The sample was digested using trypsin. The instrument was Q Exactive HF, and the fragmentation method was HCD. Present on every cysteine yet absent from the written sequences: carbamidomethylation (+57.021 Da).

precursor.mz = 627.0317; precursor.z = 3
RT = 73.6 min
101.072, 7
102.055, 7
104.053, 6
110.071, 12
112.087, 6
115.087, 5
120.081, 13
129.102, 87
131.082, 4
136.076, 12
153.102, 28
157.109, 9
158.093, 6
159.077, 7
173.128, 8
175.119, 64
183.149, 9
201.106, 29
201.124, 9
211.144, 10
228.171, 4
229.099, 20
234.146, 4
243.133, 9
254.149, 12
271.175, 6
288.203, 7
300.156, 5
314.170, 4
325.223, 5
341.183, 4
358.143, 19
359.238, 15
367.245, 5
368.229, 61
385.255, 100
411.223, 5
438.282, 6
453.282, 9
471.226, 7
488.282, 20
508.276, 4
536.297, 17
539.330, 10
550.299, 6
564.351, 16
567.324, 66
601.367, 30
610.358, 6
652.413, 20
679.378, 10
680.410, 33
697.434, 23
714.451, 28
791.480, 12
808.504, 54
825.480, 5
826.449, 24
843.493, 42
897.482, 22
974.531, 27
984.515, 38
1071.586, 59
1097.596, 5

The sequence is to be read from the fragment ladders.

Taking the precursor at m/z 627.0317 with its charge of 3+, we get a neutral mass of 1878.073 Da.

y series, C-terminal residue first, counted from water plus a proton (19.018):
y1 175.119: +156.101 = R
y2 288.203: +113.084 = L/I
y3 359.238: +71.035 = A
y4 488.282: +129.044 = E
y5 601.367: +113.085 = L/I
y6 714.451: +113.084 = L/I
y7 843.493: +129.042 = E
y8 974.531: +131.038 = M
y9 1071.586: +97.055 = P
Step from the last y ion to MH+: 807.49 = a stretch that the mass alone does not identify

b series, N-terminal end first, starting from the mass of a proton (1.007):
b 367.245: +366.238 = a stretch that the mass alone does not identify
b 438.282: +71.037 = A
b 567.324: +129.042 = E
b 680.410: +113.086 = L/I
b 808.504: +128.094 = K

Reading, N- to C-terminus: {366.238}AELKPMELLEALR (unresolved stretches are given as masses). I and L are not distinguished.

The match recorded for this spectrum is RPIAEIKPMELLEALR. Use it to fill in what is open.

- RPI: calculated 366.238, observed 366.238
The whole peptide comes to 1878.076 Da, against 1878.073 measured.

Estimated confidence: 99%
Interpreted peaks: imm(E) = 102.055; imm(M) = 104.053; imm(R-NH3) = 112.087; y1-H2O = 157.109; y1-NH3 = 158.093; y1 = 175.119; int. PI-CO = 183.149; int. PM-CO = 201.106; int. PI = 211.144; int. PM = 229.099; int. EI = 243.133; y2-NH3 = 271.175; y2 = 288.203; int. IAE = 314.170; int. PME = 358.143; y3 = 359.238; b3 = 367.245; int. PIAE = 411.223; b4 = 438.282; b8(2+) = 453.282; int. PMEL = 471.226; y4 = 488.282; y9(2+) = 536.297; a5 = 539.330; b5-NH3 = 550.299; b5 = 567.324; y5 = 601.367; a6 = 652.413; b6 = 680.410; y6 = 714.451; b7-NH3 = 791.480; b7 = 808.504; y7-H2O = 825.480; y7 = 843.493; y8 = 974.531; y9 = 1071.586